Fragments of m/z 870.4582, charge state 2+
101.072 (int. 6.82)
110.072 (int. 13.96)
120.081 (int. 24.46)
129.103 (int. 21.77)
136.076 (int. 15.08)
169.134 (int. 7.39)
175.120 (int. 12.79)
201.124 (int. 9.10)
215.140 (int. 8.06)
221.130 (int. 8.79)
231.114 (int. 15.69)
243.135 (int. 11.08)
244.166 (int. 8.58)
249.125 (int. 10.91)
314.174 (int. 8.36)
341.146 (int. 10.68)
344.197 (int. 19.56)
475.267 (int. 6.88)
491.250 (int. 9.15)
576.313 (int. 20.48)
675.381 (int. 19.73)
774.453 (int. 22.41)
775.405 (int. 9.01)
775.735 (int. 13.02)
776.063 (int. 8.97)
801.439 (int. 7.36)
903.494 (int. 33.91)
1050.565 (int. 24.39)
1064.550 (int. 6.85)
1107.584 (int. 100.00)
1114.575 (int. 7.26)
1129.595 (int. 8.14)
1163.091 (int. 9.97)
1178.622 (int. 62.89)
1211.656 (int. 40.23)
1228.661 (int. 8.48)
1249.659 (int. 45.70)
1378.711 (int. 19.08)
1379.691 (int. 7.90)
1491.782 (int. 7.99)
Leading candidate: FTLEAAGFEVVTAATGR
Estimated confidence: 0.99
Modifications: none | Molecular formula: C78H122N20O25 | Theoretical neutral mass: 1738.8890 Da | Precursor error: +7.4 ppm | Explained intensity: 70% | Bond coverage: 12 of 16 | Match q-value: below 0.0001 | Source protein: Phosphate regulon transcriptional regulatory protein PhoB (phoB, Q72D47) | Protein positions: 21-37 | Residues the ladder does not order: F1-T2, A13-G16
What each peak is: 175.120 y1 | 475.267 y5 | 576.313 y6 | 675.381 y7 | 774.453 y8 | 903.494 y9 | 1050.565 y10 | 1107.584 y11 | 1178.622 y12 | 1249.659 y13 | 1378.711 y14 | 1491.782 y15 | 249.125 b2 | 491.250 b4 | 231.114 b2-18 | 344.197 b3-18 | 221.130 a2 | 201.124 VT internal | 215.140 TL internal | 243.135 LE internal | 314.174 LEA internal | 120.081 F immonium

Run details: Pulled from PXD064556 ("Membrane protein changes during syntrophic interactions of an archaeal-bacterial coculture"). Species listed for the study: Nitratidesulfovibrio vulgaris str. Hildenborough and Methanococcus maripaludis S2. Sample conditions: material: whole cells; medium: CCMA medium, anaerobic, 37 °C; time: stationary phase. Proteins were cut into peptides with trypsin. Which instrument and fragmentation? Orbitrap Exploris 480 and HCD.